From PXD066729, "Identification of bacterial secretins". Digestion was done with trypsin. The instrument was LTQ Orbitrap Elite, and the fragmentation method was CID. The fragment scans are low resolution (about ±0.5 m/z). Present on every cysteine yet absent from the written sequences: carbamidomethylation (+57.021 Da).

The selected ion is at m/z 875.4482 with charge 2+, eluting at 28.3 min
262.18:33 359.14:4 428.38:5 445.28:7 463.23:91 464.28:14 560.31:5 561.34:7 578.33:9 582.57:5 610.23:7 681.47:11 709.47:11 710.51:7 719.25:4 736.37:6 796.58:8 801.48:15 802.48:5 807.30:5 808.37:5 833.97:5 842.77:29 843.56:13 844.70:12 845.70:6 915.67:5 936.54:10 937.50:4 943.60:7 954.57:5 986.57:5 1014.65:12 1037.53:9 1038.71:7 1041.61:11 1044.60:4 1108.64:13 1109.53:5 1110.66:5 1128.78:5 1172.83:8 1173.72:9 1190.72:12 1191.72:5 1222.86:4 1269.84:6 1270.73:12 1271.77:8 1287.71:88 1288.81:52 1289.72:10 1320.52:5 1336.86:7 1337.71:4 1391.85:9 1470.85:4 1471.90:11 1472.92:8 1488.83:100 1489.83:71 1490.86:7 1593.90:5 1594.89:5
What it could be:
- RAVSPVVSFAGTN(+0.98)SNSR (90%)
- RAVSPVVSFAGTNSN(+0.98)SR (10%)
The doubt is over which residue is modified.
Modified residues: deamidation on N13
Elemental formula: C73H120N24O26
Measured neutral mass: 1748.882 Da
Marked peaks under the best match:
262.18	y2
463.23	y4
578.33	y5
736.37	y7
807.30	y8
954.57	y9
1041.61	y10
1593.90	y16
709.47	b7
796.58	b8
943.60	b9
1014.65	b10
1172.83	b12
1287.71	b13
1488.83	b15
359.14	y3-17
445.28	y4-18
560.31	y5-18
561.34	y5-17
936.54	y9-18
1269.84	b13-18
1270.73	b13-17
1470.85	b15-18
1471.90	b15-17
582.57	a6
681.47	a7
915.67	a9
986.57	a10
464.28	y4 isotope
1271.77	b13-17 isotope
1288.81	b13 isotope
1472.92	b15-17 isotope
1489.83	b15 isotope
1594.89	y16 isotope